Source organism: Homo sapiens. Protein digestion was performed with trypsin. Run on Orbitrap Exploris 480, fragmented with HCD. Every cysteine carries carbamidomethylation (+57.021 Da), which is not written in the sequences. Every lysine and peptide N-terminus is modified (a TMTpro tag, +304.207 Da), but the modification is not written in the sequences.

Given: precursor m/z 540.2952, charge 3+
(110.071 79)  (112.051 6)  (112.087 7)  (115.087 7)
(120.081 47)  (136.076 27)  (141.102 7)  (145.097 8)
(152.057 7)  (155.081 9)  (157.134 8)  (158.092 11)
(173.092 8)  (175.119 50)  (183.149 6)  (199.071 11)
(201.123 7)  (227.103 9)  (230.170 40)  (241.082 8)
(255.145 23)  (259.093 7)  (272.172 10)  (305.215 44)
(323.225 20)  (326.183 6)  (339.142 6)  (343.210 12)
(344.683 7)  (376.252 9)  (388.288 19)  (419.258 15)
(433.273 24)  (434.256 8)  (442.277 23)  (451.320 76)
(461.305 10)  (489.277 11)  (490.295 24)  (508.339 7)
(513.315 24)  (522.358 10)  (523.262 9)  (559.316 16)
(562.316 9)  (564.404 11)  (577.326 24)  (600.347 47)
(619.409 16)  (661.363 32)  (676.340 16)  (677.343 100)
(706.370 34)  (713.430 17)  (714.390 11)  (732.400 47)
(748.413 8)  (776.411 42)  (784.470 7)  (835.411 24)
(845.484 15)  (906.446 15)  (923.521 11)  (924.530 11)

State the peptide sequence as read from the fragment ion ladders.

Precursor record: m/z 540.2952 | charge 3+ | neutral mass 1617.864 Da.

For the y series, read from the C-terminus and start from water plus a proton (19.018):
y1 175.119: +156.101 = R
y2 272.172: +97.053 = P
y3 343.210: +71.038 = A
y4 442.277: +99.067 = V
y5 513.315: +71.038 = A
y6 600.347: +87.032 = S
y7 713.430: +113.083 = L/I
y8 784.470: +71.040 = A
Final y -> MH+: 834.40 = a gap, left open

In the b series, reading runs from the N-terminus and begins at a proton (1.007):
b? 419.258: +418.251 = maybe N, or G + G, after taking off the terminal +304.21
b? 490.295: +71.037 = A
b? 577.326: +87.031 = S
b? 706.370: +129.044 = E
b? 835.411: +129.041 = E
b? 906.446: +71.035 = A

That gives <gap 418.251>ASEEALSAVAPR; these steps do not settle the rest. Read L as L or I.

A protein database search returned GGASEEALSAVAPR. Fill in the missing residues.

Gap 418.251 -> [+304.2071]-GG (418.250)
Calculated mass 1617.865 Da; observed 1617.864 Da.

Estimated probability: 0.99
Ion assignments:
  112.087 immonium R-NH3
  158.092 y1-NH3
  175.119 y1
  255.145 y2-NH3
  272.172 y2
  305.215 tag ion
  326.183 y3-NH3
  343.210 y3
  419.258 b2
  442.277 y4
  490.295 b3
  513.315 y5
  559.316 b4-H2O
  577.326 b4
  600.347 y6
  706.370 b5
  713.430 y7
  784.470 y8
  835.411 b6
  906.446 b7
Apparently also in the isolation window: QEDVIATANLSR, 3+, precursor 540.97. Ions: y4 489.277, b2 562.316, y6 661.363, b3 677.343, y7 732.400, b4 776.411, y8 845.484